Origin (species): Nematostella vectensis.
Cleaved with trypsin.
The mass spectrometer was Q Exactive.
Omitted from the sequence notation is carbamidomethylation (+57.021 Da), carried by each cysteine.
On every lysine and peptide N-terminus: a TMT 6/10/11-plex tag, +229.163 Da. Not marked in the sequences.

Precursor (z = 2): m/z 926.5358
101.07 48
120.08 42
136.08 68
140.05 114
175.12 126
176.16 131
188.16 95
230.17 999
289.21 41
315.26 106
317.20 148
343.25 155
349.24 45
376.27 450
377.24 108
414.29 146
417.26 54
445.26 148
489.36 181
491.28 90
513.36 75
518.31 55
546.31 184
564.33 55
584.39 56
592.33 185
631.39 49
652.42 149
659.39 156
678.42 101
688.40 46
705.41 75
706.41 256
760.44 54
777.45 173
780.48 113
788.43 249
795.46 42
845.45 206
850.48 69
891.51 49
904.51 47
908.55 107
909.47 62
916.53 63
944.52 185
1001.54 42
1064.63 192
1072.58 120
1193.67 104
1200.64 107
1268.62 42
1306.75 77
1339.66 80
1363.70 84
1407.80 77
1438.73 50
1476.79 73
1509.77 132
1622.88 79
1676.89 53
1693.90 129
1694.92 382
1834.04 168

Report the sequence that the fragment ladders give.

Taking the precursor at m/z 926.5358 with its charge of 2+, we get a neutral mass of 1851.057 Da.

y ions in order from the C-terminus, measured from water plus a proton (19.018):
y1 376.27: +357.25 = K(+229.16)
y2 489.36: +113.09 = L/I
y3 652.42: +163.06 = Y
y4 780.48: +128.06 = Q
y5 908.55: +128.07 = Q
y7 1064.63: +156.08 = a gap that could be G + V
y8 1193.67: +129.04 = E
y9 1306.75: +113.08 = L/I
y10 1407.80: +101.05 = T
Last y ion to whole peptide (MH+): 444.26 = a gap that could be N + T, or Q + S, after taking off the terminal +229.16

From the N-terminus, the b series, with one proton (1.007) as its origin:
b1 317.20: +316.19 = S with the terminal +229.16
b2 445.26: +128.06 = Q
b3 546.31: +101.05 = T
b4 659.39: +113.08 = L/I
b5 788.43: +129.04 = E
b6 845.45: +57.02 = G
b7 944.52: +99.07 = V
b8 1072.58: +128.06 = Q
b9 1200.64: +128.06 = Q
b10 1363.70: +163.06 = Y
b11 1476.79: +113.09 = L/I
Remainder from the last b ion to MH+ minus water: 357.26 = K(+229.16)

Match = SQTLEGVQQYLK, mass (calc.) = 1851.051 Da. Telling L from I takes more than these masses.

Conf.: 99%
Peak annotations:
- Q immonium, 101.07
- Y immonium, 136.08
- whole tag, 230.17
- a1, 289.21
- b1, 317.20
- y1, 376.27
- a2, 417.26
- b2, 445.26
- y2, 489.36
- a3, 518.31
- b3, 546.31
- a4, 631.39
- y3, 652.42
- b4, 659.39
- a5, 760.44
- y4, 780.48
- b5, 788.43
- b6, 845.45
- y5-NH3, 891.51
- y5, 908.55
- a7, 916.53
- b7, 944.52
- y7, 1064.63
- b8, 1072.58
- y8, 1193.67
- b9, 1200.64
- y9, 1306.75
- b10, 1363.70
- y10, 1407.80
- b11, 1476.79